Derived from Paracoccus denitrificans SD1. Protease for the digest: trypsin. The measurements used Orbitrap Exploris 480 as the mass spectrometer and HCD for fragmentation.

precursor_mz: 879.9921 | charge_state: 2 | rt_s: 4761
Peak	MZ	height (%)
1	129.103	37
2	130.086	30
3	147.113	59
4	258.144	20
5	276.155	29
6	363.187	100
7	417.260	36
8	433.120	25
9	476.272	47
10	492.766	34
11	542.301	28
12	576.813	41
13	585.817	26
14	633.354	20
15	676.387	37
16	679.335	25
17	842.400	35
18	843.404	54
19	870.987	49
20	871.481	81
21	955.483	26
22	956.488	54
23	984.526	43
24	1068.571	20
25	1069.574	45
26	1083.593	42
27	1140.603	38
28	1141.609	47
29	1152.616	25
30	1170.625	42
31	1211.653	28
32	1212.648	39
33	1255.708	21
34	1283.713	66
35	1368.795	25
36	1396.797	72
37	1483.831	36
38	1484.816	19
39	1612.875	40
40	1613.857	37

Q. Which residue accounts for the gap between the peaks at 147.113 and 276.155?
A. Here the gap is 129.042, a match for glutamate (E) with its residue mass of 129.043.

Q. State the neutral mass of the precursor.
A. Mass (neutral) 1757.970 Da, computed as (m/z − 1.00728) × 2.

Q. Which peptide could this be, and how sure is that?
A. RFLPNLNEVSLLSEK [0.99]

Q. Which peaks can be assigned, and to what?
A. {"147.113": "y1", "276.155": "y2", "363.187": "y3", "476.272": "y4", "676.387": "y6", "417.260": "b3", "984.526": "b8", "492.766": "b8^2", "1083.593": "b9", "542.301": "b9^2", "1170.625": "b10", "585.817": "b10^2", "1283.713": "b11", "1396.797": "b12", "1483.831": "b13", "1612.875": "b14", "129.103": "y1-H2O", "130.086": "y1-NH3", "258.144": "y2-H2O", "1152.616": "b10-H2O", "576.813": "b10-H2O^2", "633.354": "b11-H2O^2", "1255.708": "a11", "1368.795": "a12", "870.987": "precursor-H2O^2", "871.481": "precursor-NH3^2"}
Another precursor seems to contribute: DSDDLAALLYTSGTTGR, 2+, precursor 878.42. Ions: b4 433.120, y7 679.335, y8 842.400, y9 955.483, y10 1068.571